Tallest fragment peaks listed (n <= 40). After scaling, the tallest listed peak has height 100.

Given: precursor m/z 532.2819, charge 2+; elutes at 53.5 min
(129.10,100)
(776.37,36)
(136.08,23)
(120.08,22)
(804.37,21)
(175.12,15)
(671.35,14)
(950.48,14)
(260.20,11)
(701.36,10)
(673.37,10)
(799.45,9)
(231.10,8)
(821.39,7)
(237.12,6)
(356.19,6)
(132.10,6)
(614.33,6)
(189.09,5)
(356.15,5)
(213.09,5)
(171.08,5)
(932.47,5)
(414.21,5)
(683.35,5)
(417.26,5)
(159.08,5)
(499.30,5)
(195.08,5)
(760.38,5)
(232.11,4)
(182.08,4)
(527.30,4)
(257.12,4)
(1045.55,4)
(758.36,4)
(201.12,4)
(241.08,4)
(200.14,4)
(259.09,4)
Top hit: REQLSSCKL (almost certain, 99%)
Molecular formula: C43H78N14O15S; Calculated monoisotopic mass: 1062.5492 Da; Error: +0.1 ppm; Protein match: Uncharacterized protein C11orf96 (C11orf96, Q7Z7L8); Position in protein: 101-109
Labelled peaks:
| m/z | ion |
|---|---|
| 132.10 | y1 |
| 260.20 | y2 |
| 414.21 | b3 |
| 499.30 | a4 |
| 527.30 | b4 |
| 614.33 | b5 |
| 673.37 | a6 |
| 683.35 | b6-H2O |
| 701.36 | b6 |
| 776.37 | a7 |
| 804.37 | b7 |
| 932.47 | b8 |

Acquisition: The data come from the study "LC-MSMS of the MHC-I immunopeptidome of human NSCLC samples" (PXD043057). Biological source: Homo sapiens. Recorded for this sample: material: lung tumor tissue; clinical group: non-small cell lung carcinoma; extract: MHC class I immunoprecipitation (W6/32), eluted peptides. No protease was used to prepare these peptides. What were the spectra measured on? orbitrap.